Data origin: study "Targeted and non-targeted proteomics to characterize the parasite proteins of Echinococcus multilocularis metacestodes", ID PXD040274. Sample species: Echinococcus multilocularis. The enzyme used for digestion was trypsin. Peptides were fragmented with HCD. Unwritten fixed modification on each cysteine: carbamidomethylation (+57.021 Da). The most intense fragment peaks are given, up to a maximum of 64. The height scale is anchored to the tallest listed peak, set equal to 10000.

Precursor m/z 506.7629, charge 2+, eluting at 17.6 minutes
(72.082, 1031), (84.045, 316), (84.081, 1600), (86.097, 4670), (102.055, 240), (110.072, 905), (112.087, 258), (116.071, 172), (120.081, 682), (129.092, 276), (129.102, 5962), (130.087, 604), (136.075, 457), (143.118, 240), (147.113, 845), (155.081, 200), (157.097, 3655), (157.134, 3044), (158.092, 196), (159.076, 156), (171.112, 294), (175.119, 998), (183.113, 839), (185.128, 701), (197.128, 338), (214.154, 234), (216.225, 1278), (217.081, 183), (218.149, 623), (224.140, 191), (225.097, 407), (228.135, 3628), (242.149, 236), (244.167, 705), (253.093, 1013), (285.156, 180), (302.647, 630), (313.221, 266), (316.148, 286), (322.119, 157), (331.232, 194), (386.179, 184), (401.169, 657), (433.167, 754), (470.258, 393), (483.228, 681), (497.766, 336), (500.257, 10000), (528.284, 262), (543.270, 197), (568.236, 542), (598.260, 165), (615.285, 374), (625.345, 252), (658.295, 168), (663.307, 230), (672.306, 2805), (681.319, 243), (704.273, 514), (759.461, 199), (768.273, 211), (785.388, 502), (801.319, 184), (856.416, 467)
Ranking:
#1 GVAIGDPNNR (0.99)
Protein: Expressed conserved protein (EmuJ_000701500, A0A068Y8B9) | Protein positions: 235-244 | Species: Echinococcus multilocularis | Residues the ladder does not order: G1-V2, P7-N9
Peak identities: 500.257 -> y4+; 129.102 -> a2+; 86.097 -> imm L/I; 157.097 -> b2+; 228.135 -> b3+; 157.134 -> int. AI-CO; 672.306 -> y6+; 72.082 -> imm V; 175.119 -> y1+; 185.128 -> int. AI; 483.228 -> y4-NH3+; 785.388 -> y7+; 615.285 -> y5+; 171.112 -> int. VA; 112.087 -> imm R-NH3; 143.118 -> int. VA-CO; 242.149 -> int. AIG; 158.092 -> y1-NH3+; 386.179 -> y3-NH3+; 598.260 -> y5-NH3+
Likely co-fragmented peptide: DHSEVIIAK/2 at m/z 506.28, with 147.113 -> y1+; 218.149 -> y2+; 253.093 -> b2+; 331.232 -> y3+; 568.236 -> b5+; 681.319 -> b6+; 759.461 -> y7+